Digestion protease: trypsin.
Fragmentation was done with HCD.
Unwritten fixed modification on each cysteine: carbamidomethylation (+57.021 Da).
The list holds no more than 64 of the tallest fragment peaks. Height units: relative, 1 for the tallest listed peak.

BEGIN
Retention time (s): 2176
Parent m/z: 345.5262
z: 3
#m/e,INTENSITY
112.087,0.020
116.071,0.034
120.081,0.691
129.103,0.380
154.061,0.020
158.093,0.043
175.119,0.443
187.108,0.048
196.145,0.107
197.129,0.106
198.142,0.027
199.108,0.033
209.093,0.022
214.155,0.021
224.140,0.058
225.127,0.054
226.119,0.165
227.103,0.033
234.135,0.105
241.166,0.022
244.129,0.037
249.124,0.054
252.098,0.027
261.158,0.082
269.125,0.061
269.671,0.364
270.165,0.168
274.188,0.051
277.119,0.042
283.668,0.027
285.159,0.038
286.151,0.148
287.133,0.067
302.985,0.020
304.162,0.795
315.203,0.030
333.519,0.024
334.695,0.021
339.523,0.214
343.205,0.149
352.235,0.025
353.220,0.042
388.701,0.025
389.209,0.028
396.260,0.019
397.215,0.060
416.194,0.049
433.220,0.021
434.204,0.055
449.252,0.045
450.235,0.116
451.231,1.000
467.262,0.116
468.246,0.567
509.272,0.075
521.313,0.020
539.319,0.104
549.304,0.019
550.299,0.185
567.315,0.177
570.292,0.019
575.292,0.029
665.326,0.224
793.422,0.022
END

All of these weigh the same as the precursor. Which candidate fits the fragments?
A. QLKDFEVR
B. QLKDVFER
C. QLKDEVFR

B, i.e. QLKDVFER. Number of matched b and y ions: 6 for A, 8 for B and 5 for C.

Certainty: 99%
Explained peaks: imm(R-17) = 112.087, imm(F) = 120.081, y1-17 = 158.093, y1 = 175.119, a2 = 214.155, b2-18 = 224.140, b2-17 = 225.127, y3^2+ = 226.119, b4-18^2+ = 234.135, KD internal = 244.129, FE-28 internal = 249.124, FE internal = 277.119, b5-18^2+ = 283.668, y2-18 = 286.151, y2-17 = 287.133, y2 = 304.162, prec-18^3+ = 339.523, b3-18 = 352.235, b3-17 = 353.220, y6-17^2+ = 388.701, y6^2+ = 397.215, y3-18 = 433.220, y3-17 = 434.204, y3 = 451.231, b4-18 = 467.262, b4-17 = 468.246, y4 = 550.299, b5-17 = 567.315, y5 = 665.326, y6 = 793.422